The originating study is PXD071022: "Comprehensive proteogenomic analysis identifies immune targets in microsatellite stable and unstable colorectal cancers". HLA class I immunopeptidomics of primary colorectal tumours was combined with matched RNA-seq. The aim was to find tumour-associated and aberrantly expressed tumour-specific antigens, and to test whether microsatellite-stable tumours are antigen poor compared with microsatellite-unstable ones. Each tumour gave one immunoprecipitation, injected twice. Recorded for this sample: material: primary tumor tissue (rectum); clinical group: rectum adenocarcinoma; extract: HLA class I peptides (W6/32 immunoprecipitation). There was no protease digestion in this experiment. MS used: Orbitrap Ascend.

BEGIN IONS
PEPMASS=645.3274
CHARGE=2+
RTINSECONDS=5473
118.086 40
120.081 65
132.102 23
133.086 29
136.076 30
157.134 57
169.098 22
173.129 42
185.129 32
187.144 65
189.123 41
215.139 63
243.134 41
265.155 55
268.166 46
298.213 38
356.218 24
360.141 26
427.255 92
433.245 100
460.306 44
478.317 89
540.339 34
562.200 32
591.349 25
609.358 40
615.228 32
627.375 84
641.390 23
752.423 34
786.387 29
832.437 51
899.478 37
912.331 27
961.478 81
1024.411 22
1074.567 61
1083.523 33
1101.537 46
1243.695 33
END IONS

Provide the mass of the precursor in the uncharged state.
By the relation M = (m/z − 1.00728) × 2, M is 1288.640 Da.

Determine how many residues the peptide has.
The peptide is 12 residues long.

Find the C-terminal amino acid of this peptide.
Valine, V.

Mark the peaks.
y1+ at 118.086, y2+ at 189.123, b2+ at 185.129, b3+ at 298.213, b4+ at 427.255, b5+ at 540.339, b6+ at 641.390, b8+ at 899.478, b10+ at 1101.537, b7-H2O+ at 752.423, b10-H2O+ at 1083.523, a2+ at 157.134, internal LLE at 356.218, internal TEE at 360.141

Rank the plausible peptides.
ALLEITEESDAV
Probability: 99%